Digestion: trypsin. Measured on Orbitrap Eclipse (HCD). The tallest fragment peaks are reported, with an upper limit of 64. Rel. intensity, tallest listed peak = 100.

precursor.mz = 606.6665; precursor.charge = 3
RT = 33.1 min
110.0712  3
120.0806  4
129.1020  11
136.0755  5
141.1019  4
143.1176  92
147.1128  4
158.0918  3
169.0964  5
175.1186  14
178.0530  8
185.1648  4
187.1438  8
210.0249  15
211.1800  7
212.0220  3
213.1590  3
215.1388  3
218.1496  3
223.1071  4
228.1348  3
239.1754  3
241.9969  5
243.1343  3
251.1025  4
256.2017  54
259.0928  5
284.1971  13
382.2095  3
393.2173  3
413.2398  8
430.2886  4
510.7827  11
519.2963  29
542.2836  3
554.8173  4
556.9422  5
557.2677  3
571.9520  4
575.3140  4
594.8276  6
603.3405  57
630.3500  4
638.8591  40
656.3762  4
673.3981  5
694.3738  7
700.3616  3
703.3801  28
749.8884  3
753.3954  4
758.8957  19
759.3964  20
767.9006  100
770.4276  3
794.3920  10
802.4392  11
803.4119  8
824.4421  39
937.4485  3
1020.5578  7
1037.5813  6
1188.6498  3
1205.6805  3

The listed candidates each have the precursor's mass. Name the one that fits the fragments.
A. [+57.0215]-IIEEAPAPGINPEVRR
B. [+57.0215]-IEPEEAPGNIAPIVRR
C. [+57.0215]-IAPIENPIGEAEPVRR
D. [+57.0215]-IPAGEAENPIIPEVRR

The peptide is [+57.0215]-IIEEAPAPGINPEVRR (A). Matched b and y ions stand at 16 for A, 3 for B, 4 for C and 4 for D.

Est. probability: 0.85
Peak annotations: 767.9006 (y14^2+), 143.1176 (a1), 603.3405 (y11^2+), 256.2017 (a2), 638.8591 (y12^2+), 824.4421 (y15^2+), 519.2963 (y9^2+), 703.3801 (y13^2+), 759.3964 (y14-17^2+), 758.8957 (y14-18^2+), 175.1186 (y1), 284.1971 (b2), 510.7827 (y9-17^2+), 413.2398 (b3), 694.3738 (y13-18^2+), 1020.5578 (y9-17), 1037.5813 (y9), 594.8276 (y11-17^2+), 259.0928 (int(EE)), 169.0964 (int(AP)), 141.1019 (int(AP-28)), 656.3762 (y5), 554.8173 (y10^2+), 430.2886 (y3), 753.3954 (y6-17), 630.3500 (y12-17^2+), 243.1343 (int(IE)), 542.2836 (b4), 158.0918 (y1-17), 215.1388 (int(IE-28)), 382.2095 (int(PGIN)), 228.1348 (int(IN)), 1205.6805 (y11), 1188.6498 (y11-17), 770.4276 (y6)